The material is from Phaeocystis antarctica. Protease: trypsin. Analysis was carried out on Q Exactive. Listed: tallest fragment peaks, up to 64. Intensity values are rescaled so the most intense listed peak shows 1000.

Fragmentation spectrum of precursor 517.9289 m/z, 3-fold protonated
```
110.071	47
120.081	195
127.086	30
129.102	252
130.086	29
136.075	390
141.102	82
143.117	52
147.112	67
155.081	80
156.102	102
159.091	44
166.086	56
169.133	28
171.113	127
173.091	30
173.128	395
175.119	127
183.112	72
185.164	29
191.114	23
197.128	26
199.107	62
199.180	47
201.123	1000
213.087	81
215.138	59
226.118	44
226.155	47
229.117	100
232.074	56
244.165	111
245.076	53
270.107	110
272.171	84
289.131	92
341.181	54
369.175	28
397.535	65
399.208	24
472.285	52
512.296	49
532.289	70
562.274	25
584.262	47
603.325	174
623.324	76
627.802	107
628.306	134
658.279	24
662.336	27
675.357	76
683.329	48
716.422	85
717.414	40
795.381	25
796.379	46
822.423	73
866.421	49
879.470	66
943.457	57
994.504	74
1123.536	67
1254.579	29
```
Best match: VPTPDVSVVDLTC[+57.0215]K plus a sodium ion in place of a proton (+21.982 Da), site not determined, probability 0.40 / none of these, probability 0.60
Assigned peaks: {"y1 +K": 147.112, "y5": 658.279, "y8 +SVV": 943.457, "y11 +PDV": 1254.579, "y11^2": 627.802, "b2 +VP": 197.128, "y1-H2O": 129.102, "y1-NH3": 130.086, "y2-H2O": 289.131, "a2": 169.133, "y11^2 13C": 628.306}